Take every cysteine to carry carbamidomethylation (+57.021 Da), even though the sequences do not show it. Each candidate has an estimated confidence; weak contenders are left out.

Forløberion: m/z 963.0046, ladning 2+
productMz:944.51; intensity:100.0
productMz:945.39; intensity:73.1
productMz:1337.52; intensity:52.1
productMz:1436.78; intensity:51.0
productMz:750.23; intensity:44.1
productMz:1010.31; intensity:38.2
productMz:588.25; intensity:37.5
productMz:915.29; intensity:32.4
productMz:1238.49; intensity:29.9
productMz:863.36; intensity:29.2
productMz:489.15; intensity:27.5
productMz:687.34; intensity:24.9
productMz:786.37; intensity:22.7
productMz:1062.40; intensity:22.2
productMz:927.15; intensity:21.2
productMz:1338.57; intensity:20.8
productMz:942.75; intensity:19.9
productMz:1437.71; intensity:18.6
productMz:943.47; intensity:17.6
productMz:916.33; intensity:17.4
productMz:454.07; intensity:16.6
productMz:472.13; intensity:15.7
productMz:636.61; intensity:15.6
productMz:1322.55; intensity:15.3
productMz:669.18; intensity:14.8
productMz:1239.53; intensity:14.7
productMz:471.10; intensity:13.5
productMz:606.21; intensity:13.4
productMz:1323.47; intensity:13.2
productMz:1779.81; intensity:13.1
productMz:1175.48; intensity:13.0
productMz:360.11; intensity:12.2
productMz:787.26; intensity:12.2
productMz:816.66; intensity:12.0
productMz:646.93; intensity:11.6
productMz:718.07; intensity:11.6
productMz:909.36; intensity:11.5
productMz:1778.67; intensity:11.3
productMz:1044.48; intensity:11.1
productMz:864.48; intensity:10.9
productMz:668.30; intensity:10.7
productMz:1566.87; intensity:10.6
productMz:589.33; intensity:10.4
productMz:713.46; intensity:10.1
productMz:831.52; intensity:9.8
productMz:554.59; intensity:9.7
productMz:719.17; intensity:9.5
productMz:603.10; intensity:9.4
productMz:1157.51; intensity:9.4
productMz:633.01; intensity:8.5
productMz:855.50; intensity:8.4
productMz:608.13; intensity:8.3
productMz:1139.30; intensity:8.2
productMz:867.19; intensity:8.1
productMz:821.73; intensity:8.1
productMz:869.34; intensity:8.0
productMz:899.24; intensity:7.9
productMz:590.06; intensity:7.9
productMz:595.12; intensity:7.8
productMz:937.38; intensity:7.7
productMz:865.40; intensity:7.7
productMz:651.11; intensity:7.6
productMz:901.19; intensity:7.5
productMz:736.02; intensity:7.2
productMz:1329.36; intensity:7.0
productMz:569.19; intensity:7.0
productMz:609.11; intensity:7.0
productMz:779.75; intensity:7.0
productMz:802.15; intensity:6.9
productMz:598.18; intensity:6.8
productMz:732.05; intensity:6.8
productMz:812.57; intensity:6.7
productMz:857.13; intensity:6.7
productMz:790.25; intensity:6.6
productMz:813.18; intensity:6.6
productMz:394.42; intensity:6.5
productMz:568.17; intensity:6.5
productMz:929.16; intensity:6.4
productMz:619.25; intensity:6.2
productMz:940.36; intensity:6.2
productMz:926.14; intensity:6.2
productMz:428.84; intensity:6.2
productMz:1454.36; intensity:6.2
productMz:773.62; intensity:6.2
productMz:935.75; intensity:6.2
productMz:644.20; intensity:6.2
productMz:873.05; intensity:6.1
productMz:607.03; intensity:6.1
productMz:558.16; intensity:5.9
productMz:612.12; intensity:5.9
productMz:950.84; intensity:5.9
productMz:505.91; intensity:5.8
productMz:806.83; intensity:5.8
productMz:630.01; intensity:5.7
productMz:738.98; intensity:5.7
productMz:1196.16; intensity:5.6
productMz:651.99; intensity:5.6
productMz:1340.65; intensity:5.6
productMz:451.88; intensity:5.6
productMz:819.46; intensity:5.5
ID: (ac)-AVSTAMFLFEVVVENVK - 0.99
Calculated monoisotopic mass: 1924.0016 Da; Precursor error: -3.6 ppm; Explained intensity: 49%; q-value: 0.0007; Order not shown by the fragments: A1-A5, N15-V16
Peaks accounted for:
mz,ion
1337.52,b12
1436.78,b13
750.23,b7
1010.31,b9
588.25,y5
915.29,y8
1238.49,b11
863.36,b8
489.15,y4
687.34,y6
786.37,y7
1062.40,y9
1338.57,b12 isotope
1437.71,b13 isotope
916.33,y8 isotope
454.07,b5-H2O
472.13,b5
1322.55,y11
1239.53,b11 isotope
471.10,y4-H2O
1323.47,y11 isotope
1779.81,b16 isotope
1175.48,y10
360.11,y3
787.26,y7 isotope
1778.67,b16
1044.48,y9-H2O
864.48,b8 isotope
589.33,y5 isotope
603.10,b6
1157.51,y10-H2O
1139.30,b10

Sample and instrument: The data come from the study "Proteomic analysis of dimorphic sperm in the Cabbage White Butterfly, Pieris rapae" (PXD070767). Sample from Pieris rapae rapae. The proteins underwent trypsin digestion. Setup: Orbitrap Fusion Lumos, CID. Fragment masses are of low resolution, good to about 0.5 m/z.